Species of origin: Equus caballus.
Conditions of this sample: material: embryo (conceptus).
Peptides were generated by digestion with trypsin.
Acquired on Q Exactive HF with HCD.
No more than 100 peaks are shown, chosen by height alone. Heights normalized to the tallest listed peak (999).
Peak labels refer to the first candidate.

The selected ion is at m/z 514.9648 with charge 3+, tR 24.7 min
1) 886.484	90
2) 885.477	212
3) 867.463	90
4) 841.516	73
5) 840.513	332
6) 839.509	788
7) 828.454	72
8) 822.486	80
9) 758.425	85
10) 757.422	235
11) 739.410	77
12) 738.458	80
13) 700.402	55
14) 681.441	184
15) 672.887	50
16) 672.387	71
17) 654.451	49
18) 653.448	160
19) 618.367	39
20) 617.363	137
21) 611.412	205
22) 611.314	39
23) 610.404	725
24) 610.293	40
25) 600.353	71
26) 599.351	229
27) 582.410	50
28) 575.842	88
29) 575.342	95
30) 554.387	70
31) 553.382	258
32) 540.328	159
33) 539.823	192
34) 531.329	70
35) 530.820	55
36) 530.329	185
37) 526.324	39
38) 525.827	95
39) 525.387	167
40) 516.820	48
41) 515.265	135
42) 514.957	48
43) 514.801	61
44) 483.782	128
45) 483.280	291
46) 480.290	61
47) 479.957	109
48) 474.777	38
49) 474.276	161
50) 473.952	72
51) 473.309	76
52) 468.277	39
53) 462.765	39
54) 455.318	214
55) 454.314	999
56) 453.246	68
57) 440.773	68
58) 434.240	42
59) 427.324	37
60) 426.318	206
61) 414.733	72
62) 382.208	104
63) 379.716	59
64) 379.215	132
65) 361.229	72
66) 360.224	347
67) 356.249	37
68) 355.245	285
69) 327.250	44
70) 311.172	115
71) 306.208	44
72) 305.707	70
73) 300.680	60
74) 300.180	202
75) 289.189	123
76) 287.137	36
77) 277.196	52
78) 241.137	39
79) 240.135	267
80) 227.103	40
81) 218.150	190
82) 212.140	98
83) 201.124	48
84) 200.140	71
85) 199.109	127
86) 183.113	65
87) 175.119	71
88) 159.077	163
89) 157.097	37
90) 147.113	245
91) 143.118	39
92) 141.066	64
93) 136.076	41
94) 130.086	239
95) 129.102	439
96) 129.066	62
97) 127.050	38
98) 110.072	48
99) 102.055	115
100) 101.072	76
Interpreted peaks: no ion series assigned
ID: no confident match
Neutral mass: 1541.873 Da